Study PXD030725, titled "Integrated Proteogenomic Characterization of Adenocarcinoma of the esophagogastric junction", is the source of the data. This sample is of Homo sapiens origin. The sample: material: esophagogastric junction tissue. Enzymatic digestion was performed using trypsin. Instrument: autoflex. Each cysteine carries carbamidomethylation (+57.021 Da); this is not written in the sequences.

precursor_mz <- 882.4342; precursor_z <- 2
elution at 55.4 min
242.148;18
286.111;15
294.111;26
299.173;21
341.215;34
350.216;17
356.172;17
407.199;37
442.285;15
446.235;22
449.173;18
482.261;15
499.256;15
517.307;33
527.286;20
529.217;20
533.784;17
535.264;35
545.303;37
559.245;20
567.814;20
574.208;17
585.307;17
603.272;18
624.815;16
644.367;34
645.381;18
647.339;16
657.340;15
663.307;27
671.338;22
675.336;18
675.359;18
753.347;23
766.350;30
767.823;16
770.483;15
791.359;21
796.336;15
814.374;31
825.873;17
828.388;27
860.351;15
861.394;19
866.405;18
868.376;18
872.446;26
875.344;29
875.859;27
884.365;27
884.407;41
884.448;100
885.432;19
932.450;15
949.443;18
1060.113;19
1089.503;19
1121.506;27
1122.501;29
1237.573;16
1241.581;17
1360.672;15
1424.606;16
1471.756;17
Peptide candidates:
1. GFVAAVVNGSAQGAQIGAM[Oxidation] (99%)
Modifications: oxidation on M19
Chemical formula: C75H122N22O25S
Bond coverage: 9 of 18
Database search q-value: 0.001
Source protein: Thymidine phosphorylase (TYMP, P19971)
Cleavage: one end was not made by the enzyme
Order not shown by the fragments: G1-A5, N8-G9, S10-A11, G13-A14, G17-M19
Assigned peaks: {"242.148": "VAA internal", "294.111": "y3", "341.215": "VAAV internal", "407.199": "y4", "446.235": "b5", "517.307": "a6", "527.286": "b6-H2O", "535.264": "y5", "545.303": "b6", "644.367": "b7", "663.307": "y7", "791.359": "y8", "884.448": "b10-H2O", "885.432": "b10-NH3", "949.443": "y10"}